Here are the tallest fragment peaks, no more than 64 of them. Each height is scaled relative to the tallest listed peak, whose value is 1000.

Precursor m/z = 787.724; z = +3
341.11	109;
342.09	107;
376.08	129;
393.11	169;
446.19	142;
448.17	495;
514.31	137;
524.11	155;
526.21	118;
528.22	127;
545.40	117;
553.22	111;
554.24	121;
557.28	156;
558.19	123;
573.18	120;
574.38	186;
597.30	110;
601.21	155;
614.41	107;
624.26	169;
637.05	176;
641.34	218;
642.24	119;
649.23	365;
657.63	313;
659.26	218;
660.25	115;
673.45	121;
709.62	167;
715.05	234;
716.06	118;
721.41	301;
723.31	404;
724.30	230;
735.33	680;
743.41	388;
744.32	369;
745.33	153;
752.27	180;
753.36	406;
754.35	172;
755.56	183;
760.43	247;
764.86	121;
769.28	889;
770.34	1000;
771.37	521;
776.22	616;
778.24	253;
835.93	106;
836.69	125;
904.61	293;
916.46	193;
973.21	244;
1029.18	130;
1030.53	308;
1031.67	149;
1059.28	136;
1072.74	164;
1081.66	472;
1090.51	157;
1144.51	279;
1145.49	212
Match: SITDHHANVNKNNYYTLAGTK (99%)
Mods: none
Molecular formula: C102H157N31O34
Theoretical neutral mass: 2360.1509 Da
Explained intensity: 29%
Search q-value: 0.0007
Protein: Triacylglycerol esterase/lipase EstA (Alpha/beta hydrolase family) (HNR31_000822, A0A7V9Z4R9)
Protein positions: 198-218
Protein's organism: Thermaerobacillus caldiproteolyticus
Precursor neutral mass: 2360.150 Da
Order taken from the database: S1-I2, T3-D4, A7-N8, V9-N10, Y15-L17, G19-K21
Assignments:
341.11	109 <?>;
342.09	107 <?>;
376.08	129 <y4>;
393.11	169 <?>;
446.19	142 <?>;
448.17	495 <?>;
514.31	137 <?>;
524.11	155 <?>;
526.21	118 <?>;
528.22	127 <?>;
545.40	117 <b10(2+)>;
553.22	111 <?>;
554.24	121 <b5>;
557.28	156 <?>;
558.19	123 <?>;
573.18	120 <?>;
574.38	186 <?>;
597.30	110 <?>;
601.21	155 <?>;
614.41	107 <?>;
624.26	169 <?>;
637.05	176 <y11(2+)>;
641.34	218 <?>;
642.24	119 <?>;
649.23	365 <y17(3+)>;
657.63	313 <?>;
659.26	218 <?>;
660.25	115 <?>;
673.45	121 <?>;
709.62	167 <?>;
715.05	234 <?>;
716.06	118 <?>;
721.41	301 <y19(3+)>;
723.31	404 <b13(2+)>;
724.30	230 <?>;
735.33	680 <?>;
743.41	388 <y13(2+)>;
744.32	369 <?>;
745.33	153 <?>;
752.27	180 <?>;
753.36	406 <y7>;
754.35	172 <y7 iso1>;
755.56	183 <?>;
760.43	247 <?>;
764.86	121 <?>;
769.28	889 <?>;
770.34	1000 <?>;
771.37	521 <?>;
776.22	616 <?>;
778.24	253 <?>;
835.93	106 <y15(2+)>;
836.69	125 <?>;
904.61	293 <y16(2+)>;
916.46	193 <y8>;
973.21	244 <y17(2+)>;
1029.18	130 <b18(2+)>;
1030.53	308 <y9>;
1031.67	149 <y9 iso1>;
1059.28	136 <?>;
1072.74	164 <?>;
1081.66	472 <?>;
1090.51	157 <?>;
1144.51	279 <y10>;
1145.49	212 <y10 iso1>

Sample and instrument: Species: Thermaerobacillus caldiproteolyticus. Experimental condition: strain: 1A02591; material: culture supernatant (secretome); medium: casein medium (0.3% casein, 0.2% yeast extract, artificial seawater, pH 7.5); time: 12 h growth at 55°C; extract: TCA/acetone precipitated proteins, trypsin digest; genome: JAEILW000000000. Enzymatic digestion was performed using trypsin. MS instrument: LTQ Orbitrap Elite | fragmentation: CID. Fragment m/z values are accurate only to about 0.5.